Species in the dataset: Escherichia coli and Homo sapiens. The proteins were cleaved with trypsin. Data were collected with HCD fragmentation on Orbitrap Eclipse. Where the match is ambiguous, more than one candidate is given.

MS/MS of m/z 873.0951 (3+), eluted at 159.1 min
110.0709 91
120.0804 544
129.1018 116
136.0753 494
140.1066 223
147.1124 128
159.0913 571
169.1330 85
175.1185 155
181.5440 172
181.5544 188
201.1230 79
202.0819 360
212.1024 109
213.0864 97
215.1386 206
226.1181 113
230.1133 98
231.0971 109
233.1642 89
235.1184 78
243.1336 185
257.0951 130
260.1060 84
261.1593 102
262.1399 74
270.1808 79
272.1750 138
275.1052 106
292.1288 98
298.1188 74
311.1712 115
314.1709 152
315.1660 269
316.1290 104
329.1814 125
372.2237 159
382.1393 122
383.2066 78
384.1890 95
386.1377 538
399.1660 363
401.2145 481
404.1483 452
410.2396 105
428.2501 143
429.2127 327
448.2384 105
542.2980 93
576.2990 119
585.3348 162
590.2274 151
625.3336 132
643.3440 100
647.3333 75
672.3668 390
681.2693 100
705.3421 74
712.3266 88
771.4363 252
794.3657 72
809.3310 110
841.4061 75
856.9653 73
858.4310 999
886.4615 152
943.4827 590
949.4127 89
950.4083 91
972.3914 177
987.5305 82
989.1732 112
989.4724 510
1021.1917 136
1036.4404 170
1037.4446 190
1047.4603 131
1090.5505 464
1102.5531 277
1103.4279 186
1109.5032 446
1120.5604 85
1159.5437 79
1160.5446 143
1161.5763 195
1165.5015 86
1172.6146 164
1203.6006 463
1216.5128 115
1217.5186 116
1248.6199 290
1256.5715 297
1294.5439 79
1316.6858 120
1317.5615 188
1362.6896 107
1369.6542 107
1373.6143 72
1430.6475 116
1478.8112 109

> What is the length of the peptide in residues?
It has 23 residues.

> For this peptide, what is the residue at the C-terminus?
Arginine (R).

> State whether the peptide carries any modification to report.
Yes. Mods: carbamidomethylation on C9 and propionylation on K20.

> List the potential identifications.
VANILHDDC(cam)AFLSAFGDVSK(prop)PER
Match probability: 0.90

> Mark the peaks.
943.4827  y8
120.0804  imm. F
401.2145  y3
1090.5505  y9
1109.5032  b10
672.3668  y5
1256.5715  b11
1248.6199  y11
771.4363  y6
585.3348  y4
175.1185  y1
886.4615  y7
1369.6542  b12
384.1890  y3-NH3
110.0709  imm. H
383.2066  y3-H2O

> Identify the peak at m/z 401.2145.
mz=401.2145; ion=y3; description=the last 3 residues (PER), charge 1+

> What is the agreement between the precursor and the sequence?
The error is -0.3 ppm relative to the theoretical m/z of 873.0954.

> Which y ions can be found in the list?
y1, y3, y4, y5, y6, y7, y8, y9 and y11.

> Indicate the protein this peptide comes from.
Endoplasmic reticulum resident protein 44 (ERP44, Q9BS26, Homo sapiens), residues 181 to 203.